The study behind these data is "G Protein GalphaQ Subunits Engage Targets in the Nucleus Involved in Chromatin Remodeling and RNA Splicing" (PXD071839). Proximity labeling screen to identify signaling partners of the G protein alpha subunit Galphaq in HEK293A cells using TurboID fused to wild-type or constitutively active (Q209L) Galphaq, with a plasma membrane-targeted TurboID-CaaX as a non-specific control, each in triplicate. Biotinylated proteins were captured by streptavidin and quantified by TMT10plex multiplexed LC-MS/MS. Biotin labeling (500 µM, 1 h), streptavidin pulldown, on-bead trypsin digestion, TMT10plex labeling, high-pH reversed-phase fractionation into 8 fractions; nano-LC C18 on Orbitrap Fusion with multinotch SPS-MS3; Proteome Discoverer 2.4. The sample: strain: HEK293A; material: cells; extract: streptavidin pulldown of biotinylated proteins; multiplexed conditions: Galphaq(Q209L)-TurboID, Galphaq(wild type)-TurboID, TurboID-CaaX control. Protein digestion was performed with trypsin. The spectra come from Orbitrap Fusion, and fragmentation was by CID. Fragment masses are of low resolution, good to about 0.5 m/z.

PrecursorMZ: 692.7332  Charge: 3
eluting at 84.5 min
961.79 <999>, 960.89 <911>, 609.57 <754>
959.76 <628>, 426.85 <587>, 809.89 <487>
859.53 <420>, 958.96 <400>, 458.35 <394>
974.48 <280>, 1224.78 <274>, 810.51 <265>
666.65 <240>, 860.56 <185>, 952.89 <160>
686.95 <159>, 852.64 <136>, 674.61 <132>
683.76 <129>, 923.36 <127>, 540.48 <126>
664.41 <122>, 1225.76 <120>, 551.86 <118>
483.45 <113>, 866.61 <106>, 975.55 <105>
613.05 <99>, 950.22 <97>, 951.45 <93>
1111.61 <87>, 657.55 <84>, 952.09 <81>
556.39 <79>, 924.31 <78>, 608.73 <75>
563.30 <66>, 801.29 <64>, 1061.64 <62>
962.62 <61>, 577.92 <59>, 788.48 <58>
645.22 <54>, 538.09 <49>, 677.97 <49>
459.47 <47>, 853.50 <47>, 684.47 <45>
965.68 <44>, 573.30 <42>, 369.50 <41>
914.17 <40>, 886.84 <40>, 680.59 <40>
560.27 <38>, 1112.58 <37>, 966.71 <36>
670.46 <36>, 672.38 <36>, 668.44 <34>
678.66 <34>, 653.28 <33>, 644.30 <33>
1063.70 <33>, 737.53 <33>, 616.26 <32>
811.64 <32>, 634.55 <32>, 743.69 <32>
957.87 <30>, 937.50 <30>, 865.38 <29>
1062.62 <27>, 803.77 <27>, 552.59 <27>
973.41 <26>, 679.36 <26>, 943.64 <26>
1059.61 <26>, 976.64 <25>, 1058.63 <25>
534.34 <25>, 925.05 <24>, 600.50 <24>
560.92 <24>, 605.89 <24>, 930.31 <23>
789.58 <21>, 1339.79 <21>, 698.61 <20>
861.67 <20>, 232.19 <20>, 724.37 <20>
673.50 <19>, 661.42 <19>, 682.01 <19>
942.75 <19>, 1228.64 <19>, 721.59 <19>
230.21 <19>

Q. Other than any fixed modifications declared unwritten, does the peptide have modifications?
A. Yes, a TMTpro tag on the N-terminus and a TMTpro tag on K1.

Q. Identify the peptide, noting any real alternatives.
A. [TMTpro]-K[TMTpro]DLHDANTDLIGR 0.99

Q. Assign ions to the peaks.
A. y2 (232.19); y4 (458.35); y5 (573.30); y6 (674.61); y7 (788.48); y8 (859.53); y9 (974.48); y10 (1111.61); y11 (1224.78); y11 2+ (613.05); y12 (1339.79); y12 2+ (670.46); b1 (737.53); b2 (852.64); b2 2+ (426.85); b3 (965.68); b3 2+ (483.45); b4 2+ (551.86); b5 2+ (609.57); b9 2+ (809.89); b9 3+ (540.48); b10 2+ (866.61); b11 2+ (923.36); precursor-H2O 3+ (686.95); y4 isotope (459.47); y7 isotope (789.58); b2 isotope (853.50); y8 isotope (860.56); y9 isotope (975.55); y10 isotope (1112.58); y11 isotope (1225.76)

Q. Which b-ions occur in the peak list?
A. b1, b2, b3, b4, b5, b9, b10 and b11.

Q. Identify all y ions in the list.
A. y2, y4, y5, y6, y7, y8, y9, y10, y11 and y12.